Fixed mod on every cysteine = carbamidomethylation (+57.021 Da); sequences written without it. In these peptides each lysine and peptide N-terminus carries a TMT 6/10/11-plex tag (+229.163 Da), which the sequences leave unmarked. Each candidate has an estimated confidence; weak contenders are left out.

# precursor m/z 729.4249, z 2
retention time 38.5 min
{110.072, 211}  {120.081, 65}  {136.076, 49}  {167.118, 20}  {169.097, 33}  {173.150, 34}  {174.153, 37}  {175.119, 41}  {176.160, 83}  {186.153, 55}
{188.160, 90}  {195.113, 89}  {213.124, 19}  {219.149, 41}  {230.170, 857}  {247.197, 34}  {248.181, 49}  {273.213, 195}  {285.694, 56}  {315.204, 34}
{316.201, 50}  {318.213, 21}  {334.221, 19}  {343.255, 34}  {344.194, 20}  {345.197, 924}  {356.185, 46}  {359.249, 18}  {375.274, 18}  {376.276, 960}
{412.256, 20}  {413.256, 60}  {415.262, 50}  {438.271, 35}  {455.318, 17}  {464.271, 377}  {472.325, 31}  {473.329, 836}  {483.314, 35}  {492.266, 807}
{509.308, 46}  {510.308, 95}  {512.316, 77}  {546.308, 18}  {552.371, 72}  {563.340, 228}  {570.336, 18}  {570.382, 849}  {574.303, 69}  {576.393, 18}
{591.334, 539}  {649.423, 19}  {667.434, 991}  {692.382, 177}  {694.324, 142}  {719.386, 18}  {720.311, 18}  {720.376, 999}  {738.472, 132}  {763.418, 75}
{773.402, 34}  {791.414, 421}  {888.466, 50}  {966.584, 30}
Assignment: DFVEAPPPK, probability 99%
Modifications: only the fixed ones
Chemical formula: C63[13C]8H110N12[15N]2O18
Calculated mass: 1456.8332 Da
Share of listed intensity explained: 83%
Bonds covered: 8 of 8
Protein: La-related protein 1 (Larp1, Q6ZQ58)
Organism: Mus musculus
Neutral mass: 1456.835 Da
Residues the ladder does not order: none
Interpreted peaks: y1 = 376.276 | y2 = 473.329 | y3 = 570.382 | y4 = 667.434 | y4(2+) = 334.221 | y5 = 738.472 | y7 = 966.584 | b1 = 345.197 | b2 = 492.266 | b3 = 591.334 | b4 = 720.376 | b5 = 791.414 | b6 = 888.466 | y1-17 = 359.249 | y2-18 = 455.318 | y3-18 = 552.371 | y4-18 = 649.423 | b5-18 = 773.402 | a2 = 464.271 | a3 = 563.340 | a4 = 692.382 | a5 = 763.418 | internal PP-28 = 167.118 | internal AP = 169.097 | internal PP = 195.113 | immonium F = 120.081 | tag ion = 230.170

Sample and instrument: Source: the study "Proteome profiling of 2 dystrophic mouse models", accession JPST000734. Sample species: Mus musculus. Sample conditions: strain: C57BL/6 background; material: tibialis anterior muscle; health: mixed: healthy and Duchenne muscular dystrophy models; time: 80 weeks of age; multiplexed genotypes: wild type, mdx, mdx52 (3 mice each); fraction: IEF fraction 35. The digest was prepared with trypsin. Fragmentation by HCD; spectra measured on Q Exactive.